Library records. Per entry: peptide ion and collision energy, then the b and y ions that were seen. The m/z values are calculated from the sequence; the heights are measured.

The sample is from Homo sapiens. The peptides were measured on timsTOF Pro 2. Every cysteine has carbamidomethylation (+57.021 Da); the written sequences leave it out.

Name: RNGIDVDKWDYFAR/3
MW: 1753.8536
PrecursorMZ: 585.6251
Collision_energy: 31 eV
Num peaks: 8
542.780 100 b9^2
556.284 62 b5
556.288 47 y4
600.294 44 b10^2
671.315 58 y5
770.379 81 b7
857.394 47 y6
898.474 42 b8

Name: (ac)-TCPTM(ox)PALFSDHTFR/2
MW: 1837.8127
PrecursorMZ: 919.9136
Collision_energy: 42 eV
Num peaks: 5
746.285 100 b6
817.322 52 b7
1022.505 40 y8
1093.542 92 y9
1337.631 49 y11

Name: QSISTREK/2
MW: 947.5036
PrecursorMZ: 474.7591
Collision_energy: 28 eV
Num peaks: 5
533.304 100 y4
620.336 98 y5
673.363 60 b6
733.420 37 y6
802.405 65 b7

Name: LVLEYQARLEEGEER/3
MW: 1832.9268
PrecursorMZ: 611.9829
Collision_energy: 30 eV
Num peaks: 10
213.160 68 b2
326.244 6 b3
455.286 46 b4
619.268 49 y5
690.331 74 y11^2
748.311 53 y6
754.852 100 y12^2
811.394 94 y13^2
860.929 83 y14^2
861.395 40 y7

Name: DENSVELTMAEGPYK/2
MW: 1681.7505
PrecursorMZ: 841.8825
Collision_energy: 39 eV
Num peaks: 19
359.120 56 b3
407.229 36 y3
446.152 67 b4
464.250 59 y4
545.220 47 b5
593.293 42 y5
664.330 80 y6
674.263 23 b6
787.347 61 b7
795.371 62 y7
888.395 62 b8
896.418 100 y8
1009.502 50 y9
1090.472 31 b10
1138.545 60 y10
1219.515 28 b11
1237.613 37 y11
1324.645 35 y12
1438.688 4 y13